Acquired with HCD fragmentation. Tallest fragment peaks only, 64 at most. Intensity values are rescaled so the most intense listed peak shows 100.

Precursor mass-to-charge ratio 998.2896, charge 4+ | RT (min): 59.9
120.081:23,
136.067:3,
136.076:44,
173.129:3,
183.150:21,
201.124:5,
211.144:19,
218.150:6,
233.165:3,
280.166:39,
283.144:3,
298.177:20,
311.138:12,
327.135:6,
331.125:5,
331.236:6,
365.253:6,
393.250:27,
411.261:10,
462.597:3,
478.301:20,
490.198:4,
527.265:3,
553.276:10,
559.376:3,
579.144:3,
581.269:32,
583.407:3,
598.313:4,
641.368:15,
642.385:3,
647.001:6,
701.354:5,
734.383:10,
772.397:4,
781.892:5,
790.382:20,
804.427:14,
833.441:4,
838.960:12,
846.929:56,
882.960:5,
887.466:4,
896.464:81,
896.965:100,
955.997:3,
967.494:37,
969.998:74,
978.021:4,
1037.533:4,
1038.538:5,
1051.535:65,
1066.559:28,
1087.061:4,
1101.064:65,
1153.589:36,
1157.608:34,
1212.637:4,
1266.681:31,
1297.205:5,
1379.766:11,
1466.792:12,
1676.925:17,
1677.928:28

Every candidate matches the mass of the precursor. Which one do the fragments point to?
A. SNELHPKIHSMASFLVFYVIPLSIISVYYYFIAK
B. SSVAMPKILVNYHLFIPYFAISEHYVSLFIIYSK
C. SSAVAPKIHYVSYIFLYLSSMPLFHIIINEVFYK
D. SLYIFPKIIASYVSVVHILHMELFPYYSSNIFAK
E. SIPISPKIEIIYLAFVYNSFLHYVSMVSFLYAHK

Answer: A (SNELHPKIHSMASFLVFYVIPLSIISVYYYFIAK). Count of matched b and y ions: 26 for A, 2 for B, 1 for C, 3 for D and 4 for E.

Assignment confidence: almost certain, 99%
Fragment assignments:
218.150 y2
331.236 y3
478.301 y4
641.368 y5
804.427 y6
967.494 y7
1066.559 y8
1153.589 y9
1266.681 y10
1379.766 y11
1466.792 y12
1676.925 y14
838.960 y14^2
331.125 b3
581.269 b5
790.382 b14^2
527.265 b14^3
846.929 b15^2
896.464 b16^2
969.998 b17^2
647.001 b17^3
1051.535 b18^2
701.354 b18^3
1101.064 b19^2
734.383 b19^3
1157.608 b20^2
201.124 y2-17
1038.538 b9-18
887.466 b16-18^2
553.276 a5
183.150 IP-28 internal
211.144 IP internal
280.166 PLS-18 internal
283.144 FY-28 internal
298.177 PLS internal
311.138 FY internal
327.135 YY internal
411.261 IPLS internal
490.198 YYY internal
120.081 imm. F
136.076 imm. Y
896.965 b16^2 isotope
1677.928 y14 isotope